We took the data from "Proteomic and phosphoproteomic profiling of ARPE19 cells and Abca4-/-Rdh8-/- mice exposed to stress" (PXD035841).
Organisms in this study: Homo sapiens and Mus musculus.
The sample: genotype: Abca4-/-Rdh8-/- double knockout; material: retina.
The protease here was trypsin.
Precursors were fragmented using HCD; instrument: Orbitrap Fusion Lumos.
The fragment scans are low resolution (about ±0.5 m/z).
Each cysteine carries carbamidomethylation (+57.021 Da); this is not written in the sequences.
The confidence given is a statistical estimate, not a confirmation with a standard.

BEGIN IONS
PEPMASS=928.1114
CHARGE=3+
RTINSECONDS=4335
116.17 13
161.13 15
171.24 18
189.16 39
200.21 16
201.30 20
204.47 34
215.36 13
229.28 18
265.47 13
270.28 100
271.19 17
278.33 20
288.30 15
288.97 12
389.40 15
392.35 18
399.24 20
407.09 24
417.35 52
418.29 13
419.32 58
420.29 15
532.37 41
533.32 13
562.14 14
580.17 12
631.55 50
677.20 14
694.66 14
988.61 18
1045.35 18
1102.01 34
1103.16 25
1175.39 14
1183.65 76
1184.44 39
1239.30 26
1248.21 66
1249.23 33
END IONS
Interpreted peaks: no ion series assigned
Suggested sequence: none found